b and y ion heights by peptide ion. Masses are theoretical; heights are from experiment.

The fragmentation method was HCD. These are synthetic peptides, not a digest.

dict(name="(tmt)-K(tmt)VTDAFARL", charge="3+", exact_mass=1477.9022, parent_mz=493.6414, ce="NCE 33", mz=np.array([132.102, 294.218, 343.752, 394.276, 451.789, 487.308, 560.842, 577.346, 596.361, 692.373, 793.420, 892.489]), intensity=np.array([4, 12, 16, 8, 100, 44, 40, 40, 28, 8, 8, 4]), label=["y1", "b1(2+)", "b2(2+)", "b3(2+)", "b4(2+)", "b5(2+)", "b6(2+)", "y5", "b7(2+)", "y6", "y7", "y8"])

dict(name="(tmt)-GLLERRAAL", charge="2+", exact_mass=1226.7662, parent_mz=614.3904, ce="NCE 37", mz=np.array([132.102, 203.139, 287.192, 293.693, 399.755, 400.276, 414.756, 430.277, 477.806, 513.360, 548.843, 586.378, 642.402, 715.421, 798.503, 828.505]), intensity=np.array([5, 7, 18, 3, 10, 34, 2, 42, 41, 39, 38, 73, 100, 4, 11, 5]), label=["y1", "y2", "b1", "y5(2+)", "b5(2+)", "b2", "y7(2+)", "y4", "b6(2+)", "b3", "b8(2+)", "y5", "b4", "y6", "b5", "y7"])

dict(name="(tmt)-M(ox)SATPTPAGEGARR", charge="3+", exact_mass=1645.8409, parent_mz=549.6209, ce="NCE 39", mz=np.array([175.119, 230.143, 323.175, 377.206, 407.220, 459.279, 464.238, 506.270, 535.275, 556.794, 592.313, 635.829, 636.322, 645.343, 716.380, 813.433, 834.423]), intensity=np.array([31, 23, 8, 8, 100, 12, 8, 23, 19, 4, 23, 15, 46, 12, 8, 23, 8]), label=["y1", "y4(2+)", "y6(2+)", "b1", "y8(2+)", "y4", "b2", "y10(2+)", "b3", "y11(2+)", "y12(2+)", "y13(2+)", "b4", "y6", "y7", "y8", "b6"])

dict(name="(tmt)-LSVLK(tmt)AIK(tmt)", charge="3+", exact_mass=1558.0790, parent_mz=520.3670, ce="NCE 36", mz=np.array([343.254, 376.276, 430.286, 459.331, 489.360, 500.352, 515.873, 529.355, 535.871, 560.397, 565.407, 592.413, 608.923, 642.439, 917.655, 1030.739, 1070.734, 1183.818]), intensity=np.array([47, 47, 23, 22, 25, 36, 31, 22, 33, 41, 20, 28, 100, 17, 6, 5, 2, 1]), label=["b1", "y1", "b2", "y4(2+)", "y2", "b5(2+)", "y5(2+)", "b3", "b6(2+)", "y3", "y6(2+)", "b7(2+)", "y7(2+)", "b4", "y4", "y5", "b6", "b7"])

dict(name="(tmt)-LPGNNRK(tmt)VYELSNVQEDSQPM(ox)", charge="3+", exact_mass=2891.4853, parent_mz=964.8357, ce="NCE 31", mz=np.array([166.053, 263.106, 343.254, 815.477, 915.536, 972.557, 1022.091, 1086.120, 1150.642, 1208.155, 1251.671, 1315.701]), intensity=np.array([10, 100, 8, 3, 1, 3, 2, 2, 1, 4, 2, 6]), label=["y1", "y2", "b1", "b10(2+)", "b12(2+)", "b13(2+)", "b14(2+)", "b15(2+)", "b16(2+)", "b17(2+)", "b18(2+)", "b19(2+)"])

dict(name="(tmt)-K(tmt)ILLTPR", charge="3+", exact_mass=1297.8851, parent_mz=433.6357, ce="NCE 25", mz=np.array([175.119, 272.172, 294.218, 350.760, 373.219, 407.302, 463.844, 486.303, 514.368, 562.894, 599.388, 712.472]), intensity=np.array([17, 9, 27, 31, 6, 39, 36, 17, 100, 15, 23, 18]), label=["y1", "y2", "b1(2+)", "b2(2+)", "y3", "b3(2+)", "b4(2+)", "y4", "b5(2+)", "b6(2+)", "y5", "y6"])

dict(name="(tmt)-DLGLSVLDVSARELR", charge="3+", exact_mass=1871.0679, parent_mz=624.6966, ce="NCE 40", mz=np.array([175.119, 287.177, 288.203, 322.696, 345.197, 366.212, 415.746, 417.246, 458.281, 473.259, 515.303, 529.801, 579.336, 622.852, 628.387, 644.384, 679.394, 707.904, 715.419, 728.422, 731.416, 764.446, 792.943, 814.487, 830.484, 849.485, 927.571, 945.511, 1042.598, 1058.595, 1141.667, 1157.664, 1228.699, 1244.696]), intensity=np.array([46, 1, 63, 4, 36, 6, 100, 8, 14, 4, 51, 3, 3, 5, 46, 2, 3, 8, 73, 12, 5, 23, 12, 29, 10, 5, 6, 6, 38, 5, 4, 2, 5, 3]), label=["y1", "y4(2+)", "y2", "y5(2+)", "b1", "y6(2+)", "y7(2+)", "y3", "b2", "y8(2+)", "b3", "y9(2+)", "y10(2+)", "y11(2+)", "b4", "y5", "y12(2+)", "y13(2+)", "b5", "b12(2+)", "y6", "y14(2+)", "b13(2+)", "b6", "y7", "b14(2+)", "b7", "y8", "b8", "y9", "b9", "y10", "b10", "y11"])

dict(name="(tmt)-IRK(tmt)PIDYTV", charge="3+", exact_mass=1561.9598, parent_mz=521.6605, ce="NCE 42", mz=np.array([118.086, 219.134, 250.181, 343.254, 428.810, 477.337, 499.355, 533.879, 591.392, 672.924]), intensity=np.array([18, 27, 6, 9, 6, 9, 9, 12, 100, 9]), label=["y1", "y2", "b2(2+)", "b1", "b3(2+)", "b4(2+)", "b2", "b5(2+)", "b6(2+)", "b7(2+)"])

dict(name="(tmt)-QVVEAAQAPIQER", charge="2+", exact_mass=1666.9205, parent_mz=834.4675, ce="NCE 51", mz=np.array([175.119, 304.162, 358.229, 432.220, 457.297, 545.304, 556.366, 642.357, 685.408, 713.394, 756.445, 827.482, 955.541, 983.527]), intensity=np.array([36, 5, 100, 4, 48, 1, 25, 6, 44, 2, 23, 8, 2, 2]), label=["y1", "y2", "b1", "y3", "b2", "y4", "b3", "y5", "b4", "y6", "b5", "b6", "b7", "y9"])

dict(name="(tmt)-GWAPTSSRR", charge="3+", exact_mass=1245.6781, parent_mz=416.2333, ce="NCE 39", mz=np.array([166.114, 175.119, 209.630, 253.146, 287.192, 303.670, 331.220, 352.196, 387.714, 418.252, 473.271, 480.754, 505.284, 536.790, 544.308, 606.332, 641.361, 703.385, 742.409, 774.422, 916.473]), intensity=np.array([2, 84, 4, 7, 35, 2, 3, 39, 15, 7, 100, 7, 11, 10, 99, 11, 2, 14, 3, 4, 1]), label=["y2(2+)", "y1", "y3(2+)", "y4(2+)", "b1", "y5(2+)", "y2", "y6(2+)", "y7(2+)", "y3", "b2", "y8(2+)", "y4", "b8(2+)", "b3", "y5", "b4", "y6", "b5", "y7", "b7"])

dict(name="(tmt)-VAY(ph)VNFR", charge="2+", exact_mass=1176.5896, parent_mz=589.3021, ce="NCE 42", mz=np.array([175.119, 322.187, 329.239, 400.276, 436.230, 535.299, 643.305, 742.374, 778.328, 849.365, 856.417]), intensity=np.array([100, 34, 63, 89, 15, 7, 79, 24, 3, 22, 27]), label=["y1", "y2", "b1", "b2", "y3", "y4", "b3", "b4", "y5", "y6", "b5"])

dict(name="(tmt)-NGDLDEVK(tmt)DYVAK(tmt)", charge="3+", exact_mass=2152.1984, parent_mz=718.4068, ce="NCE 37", mz=np.array([344.213, 376.276, 401.235, 447.313, 516.262, 546.381, 591.368, 629.346, 640.903, 665.374, 705.424, 709.445, 722.888, 744.373, 762.937, 804.419, 819.479, 824.472, 853.954, 873.415, 876.993, 889.472, 905.504, 972.484, 1181.729, 1409.840, 1444.768, 1706.900]), intensity=np.array([22, 44, 8, 52, 72, 24, 21, 9, 28, 20, 66, 67, 100, 66, 9, 24, 42, 28, 24, 28, 4, 15, 17, 14, 5, 1, 3, 1]), label=["b1", "y1", "b2", "y2", "b3", "y3", "y6(2+)", "b4", "y7(2+)", "b8(2+)", "y8(2+)", "y4", "b9(2+)", "b5", "y9(2+)", "b10(2+)", "y10(2+)", "y5", "b11(2+)", "b6", "y11(2+)", "b12(2+)", "y12(2+)", "b7", "y6", "y8", "b9", "b11"])

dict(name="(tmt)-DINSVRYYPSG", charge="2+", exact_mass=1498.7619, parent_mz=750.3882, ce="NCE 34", mz=np.array([260.124, 345.197, 423.187, 457.766, 458.281, 539.298, 572.324, 620.830, 659.356, 669.356, 712.872, 758.425, 841.420, 928.452, 1042.495, 1155.579, 1240.652]), intensity=np.array([82, 100, 14, 70, 31, 16, 19, 33, 30, 17, 8, 18, 10, 8, 22, 45, 6]), label=["y3", "b1", "y4", "b6(2+)", "b2", "b7(2+)", "b3", "b8(2+)", "b4", "b9(2+)", "b10(2+)", "b5", "y7", "y8", "y9", "y10", "b8"])

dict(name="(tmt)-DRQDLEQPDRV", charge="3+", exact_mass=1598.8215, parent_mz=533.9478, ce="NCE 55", mz=np.array([118.086, 251.153, 274.187, 315.182, 345.197, 372.188, 372.696, 389.214, 429.238, 486.267, 493.759, 501.298, 557.788, 614.326, 629.357, 743.368, 744.384, 856.452, 857.468, 986.510]), intensity=np.array([3, 31, 34, 9, 37, 9, 100, 5, 8, 9, 11, 21, 2, 4, 2, 2, 5, 1, 1, 1]), label=["y1", "b2(2+)", "y2", "b3(2+)", "b1", "y6(2+)", "b4(2+)", "y3", "b5(2+)", "y4", "b6(2+)", "b2", "b7(2+)", "y5", "b3", "y6", "b4", "y7", "b5", "b6"])